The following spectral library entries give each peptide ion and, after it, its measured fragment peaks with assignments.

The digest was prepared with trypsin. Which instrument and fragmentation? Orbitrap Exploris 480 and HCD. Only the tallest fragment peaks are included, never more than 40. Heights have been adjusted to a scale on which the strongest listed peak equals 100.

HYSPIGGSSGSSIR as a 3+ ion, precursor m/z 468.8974
MZ=110.07|INT=62.5 (Imm-H)
MZ=115.05|INT=7.2 (int(GG))
MZ=145.06|INT=13.4 (int(GS))
MZ=147.08|INT=7.5
MZ=156.08|INT=6.6
MZ=157.06|INT=7.2
MZ=175.12|INT=21.0 (y1)
MZ=184.07|INT=8.4
MZ=214.08|INT=8.8
MZ=229.11|INT=100.0
MZ=243.11|INT=16.6 (b4++)
MZ=273.13|INT=16.7 (a2)
MZ=285.65|INT=16.8
MZ=288.20|INT=6.5 (y2)
MZ=294.66|INT=16.1 (y6-H2O++)
MZ=301.13|INT=48.0 (b2)
MZ=328.16|INT=6.6 (b6++)
MZ=329.17|INT=11.7
MZ=340.14|INT=26.8
MZ=342.68|INT=8.7
MZ=366.68|INT=7.0 (y8-H2O++)
MZ=370.15|INT=17.8 (b3-H2O)
MZ=375.23|INT=15.9 (y3)
MZ=388.16|INT=82.9 (b3)
MZ=462.26|INT=32.7 (y4)
MZ=485.21|INT=31.5 (b4)
MZ=519.29|INT=81.4 (y5)
MZ=570.30|INT=8.4 (a5)
MZ=588.31|INT=6.8 (y6-H2O)
MZ=598.30|INT=20.2 (b5)
MZ=606.32|INT=59.9 (y6)
MZ=655.32|INT=7.9 (b6)
MZ=657.33|INT=6.8
MZ=693.35|INT=18.3 (y7)
MZ=694.33|INT=9.4 (b7-H2O)
MZ=712.34|INT=15.5 (b7)
MZ=750.37|INT=15.8 (y8)
MZ=771.37|INT=19.4
MZ=789.38|INT=32.6 (y9-H2O)
MZ=807.39|INT=61.0 (y9)
Assignment confidence: 0.99